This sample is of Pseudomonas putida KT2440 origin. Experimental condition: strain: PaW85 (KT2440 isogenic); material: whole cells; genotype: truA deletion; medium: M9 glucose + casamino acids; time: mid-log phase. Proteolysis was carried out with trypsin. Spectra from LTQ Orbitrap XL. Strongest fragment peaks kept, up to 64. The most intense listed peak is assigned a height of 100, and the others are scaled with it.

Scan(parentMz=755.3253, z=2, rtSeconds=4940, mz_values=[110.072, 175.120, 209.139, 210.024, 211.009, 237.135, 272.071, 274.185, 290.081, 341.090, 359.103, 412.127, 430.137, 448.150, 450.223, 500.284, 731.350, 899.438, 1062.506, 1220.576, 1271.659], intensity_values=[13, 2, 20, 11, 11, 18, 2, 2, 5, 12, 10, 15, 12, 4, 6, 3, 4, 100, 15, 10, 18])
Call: EC(+57.02)SAYPAC(+57.02)APEVR (very high)
PTMs: carbamidomethylation on C2 and carbamidomethylation on C8 | Chemical formula: C62H96N18O22S2 | Intensity explained: 59% | Backbone bonds with an ion: 7 of 12 | From protein: ThiJ/PfpI family protein (PP_0893, Q88PF7) | Position in protein: 138-150 | Species: Pseudomonas putida
Explained peaks:
m/z 899.438: y8
m/z 1062.506: y9
m/z 430.137: b4-H2O
m/z 1220.576: y11
m/z 359.103: b3-H2O
m/z 450.223: y8++
m/z 290.081: b2
m/z 731.350: y6
m/z 448.150: b4
m/z 500.284: y4
m/z 175.120: y1
m/z 272.071: b2-H2O
m/z 274.185: y2